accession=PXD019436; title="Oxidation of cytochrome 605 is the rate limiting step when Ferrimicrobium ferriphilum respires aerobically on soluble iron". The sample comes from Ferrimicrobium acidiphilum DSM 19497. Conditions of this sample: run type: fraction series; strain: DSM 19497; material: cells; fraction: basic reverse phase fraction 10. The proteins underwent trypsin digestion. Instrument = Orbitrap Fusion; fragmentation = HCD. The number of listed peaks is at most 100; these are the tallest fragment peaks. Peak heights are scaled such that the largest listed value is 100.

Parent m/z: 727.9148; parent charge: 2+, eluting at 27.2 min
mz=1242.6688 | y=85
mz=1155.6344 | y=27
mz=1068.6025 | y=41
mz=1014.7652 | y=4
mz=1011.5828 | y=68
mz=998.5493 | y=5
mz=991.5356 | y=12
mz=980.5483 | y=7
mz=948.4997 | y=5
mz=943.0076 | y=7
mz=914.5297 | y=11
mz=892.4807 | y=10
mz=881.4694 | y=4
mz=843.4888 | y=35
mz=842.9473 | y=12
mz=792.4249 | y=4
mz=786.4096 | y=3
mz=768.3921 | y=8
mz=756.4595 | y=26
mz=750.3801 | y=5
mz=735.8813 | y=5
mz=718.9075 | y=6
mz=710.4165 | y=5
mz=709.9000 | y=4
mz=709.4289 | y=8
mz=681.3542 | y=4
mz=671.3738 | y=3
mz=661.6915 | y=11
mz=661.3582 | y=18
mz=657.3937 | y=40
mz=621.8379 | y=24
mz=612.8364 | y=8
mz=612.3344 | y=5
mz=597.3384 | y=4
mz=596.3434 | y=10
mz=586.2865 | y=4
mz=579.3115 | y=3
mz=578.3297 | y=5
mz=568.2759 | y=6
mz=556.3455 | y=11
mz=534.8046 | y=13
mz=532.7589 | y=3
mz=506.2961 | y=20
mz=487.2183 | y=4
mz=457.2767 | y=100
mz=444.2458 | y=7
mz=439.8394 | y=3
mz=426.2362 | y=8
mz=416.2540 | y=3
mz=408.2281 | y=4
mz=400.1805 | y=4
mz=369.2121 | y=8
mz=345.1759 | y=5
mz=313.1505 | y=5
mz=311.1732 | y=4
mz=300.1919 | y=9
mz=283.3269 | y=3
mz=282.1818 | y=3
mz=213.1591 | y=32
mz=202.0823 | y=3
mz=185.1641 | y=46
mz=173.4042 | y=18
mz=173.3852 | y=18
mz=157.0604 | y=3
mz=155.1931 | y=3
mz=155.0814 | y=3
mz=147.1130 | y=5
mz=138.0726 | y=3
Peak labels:
y1+ +K: 147.1130
y4+ +PNV: 457.2767
y5+ +V: 556.3455
y6+ +T: 657.3937
y7+ +V: 756.4595
y8+ +S: 843.4888
y9+ +A: 914.5297
y10+ +P: 1011.5828
y10++: 506.2961
y11+ +G: 1068.6025
y11++: 534.8046
y12+ +S: 1155.6344
y13+ +S: 1242.6688
y13++: 621.8379
y14++ +V: 671.3738
b2+ +LV: 213.1591
b3+ +S: 300.1919
b5+ +SG: 444.2458
b7+ +PA: 612.3344
b11+: 998.5493
y13-H2O++: 612.8364
b3-H2O+: 282.1818
b4-H2O+: 369.2121
b5-H2O+: 426.2362
b8-H2O+: 681.3542
b10-H2O+: 881.4694
b11-H2O+: 980.5483
a2+: 185.1641
parent-H2O++: 718.9075
internal GP: 155.0814
internal VPN: 311.1732
internal SGPA: 313.1505
Best match: LVSSGPASVTVPNVK (prob. 99%)
Formula: C64H111N17O21
Precursor error: +0.7 ppm
Intensity explained: 75%
Bond coverage: 12 of 14
Protein match: non-specific serine/threonine protein kinase (pknB1, A0A0D8FTE6)
Position in protein: 431-445
Taxon: Ferrimicrobium acidiphilum